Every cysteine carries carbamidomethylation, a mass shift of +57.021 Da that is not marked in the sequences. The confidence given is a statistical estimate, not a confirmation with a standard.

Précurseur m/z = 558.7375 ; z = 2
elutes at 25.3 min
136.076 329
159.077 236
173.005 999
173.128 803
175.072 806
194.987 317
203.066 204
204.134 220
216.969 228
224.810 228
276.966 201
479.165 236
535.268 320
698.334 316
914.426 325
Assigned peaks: 136.08 imm(Y); 175.07 a2; 203.07 b2; 204.13 y2; 535.27 y5; 698.33 y6
Best hit: DSSEYTTEGK
Est. probability: 90%
Also possible: n/a
Formula: C45H69N11O22 | Calculated mass: 1115.4619 Da | Cleavages seen: 4 of 9 | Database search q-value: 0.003 | Order not fixed by the main ion series: D1-S2, S3-E4, T6-E8, G9-K10

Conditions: Conditions of this sample: organism: Thalassiosira pseudonana; strain: CCMP1335; material: whole cells; treatment: zinc added (no cobalt); time: log phase; medium: EDTA-buffered trace metal seawater medium. The protease used was trypsin. Spectrometer: Q Exactive.